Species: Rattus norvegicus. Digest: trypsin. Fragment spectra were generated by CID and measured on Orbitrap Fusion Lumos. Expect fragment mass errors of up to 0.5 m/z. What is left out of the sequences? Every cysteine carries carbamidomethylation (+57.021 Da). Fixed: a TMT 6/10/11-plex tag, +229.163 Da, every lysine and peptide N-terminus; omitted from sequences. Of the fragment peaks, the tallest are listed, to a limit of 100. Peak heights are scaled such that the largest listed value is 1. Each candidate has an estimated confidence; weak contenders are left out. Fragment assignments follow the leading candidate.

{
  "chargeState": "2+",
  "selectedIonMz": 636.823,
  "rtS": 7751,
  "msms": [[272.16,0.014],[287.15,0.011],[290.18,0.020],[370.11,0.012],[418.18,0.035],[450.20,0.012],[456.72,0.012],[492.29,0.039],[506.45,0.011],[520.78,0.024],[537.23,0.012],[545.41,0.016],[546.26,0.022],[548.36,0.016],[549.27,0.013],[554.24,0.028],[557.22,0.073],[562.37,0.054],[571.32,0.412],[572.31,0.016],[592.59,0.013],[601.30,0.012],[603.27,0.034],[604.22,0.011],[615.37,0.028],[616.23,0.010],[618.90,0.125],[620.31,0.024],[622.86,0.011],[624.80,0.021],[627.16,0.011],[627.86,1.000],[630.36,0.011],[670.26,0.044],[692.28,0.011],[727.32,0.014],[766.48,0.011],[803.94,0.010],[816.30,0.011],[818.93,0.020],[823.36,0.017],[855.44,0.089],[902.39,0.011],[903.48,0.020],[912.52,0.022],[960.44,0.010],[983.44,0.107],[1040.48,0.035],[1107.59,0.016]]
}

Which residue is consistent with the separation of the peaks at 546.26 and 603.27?
Observed 57.01, residue mass 57.02, matched to glycine (G).

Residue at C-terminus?
L/I (leucine or isoleucine).

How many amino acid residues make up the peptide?
11 residues long.

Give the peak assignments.
* 290.18 = y3 +GTL
* 418.18 = y5 +GA
* 546.26 = y6 +Q
* 603.27 = y7 +G
* 670.26 = b4
* 855.44 = b6 +GQ
* 912.52 = b7 +G
* 983.44 = b8 +A
* 1040.48 = b9 +G
* 627.86 = precursor-H2O++
* 604.22 = y7 isotope

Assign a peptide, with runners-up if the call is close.
GYGYGQGAGTL
Assignment confidence: secure, 99%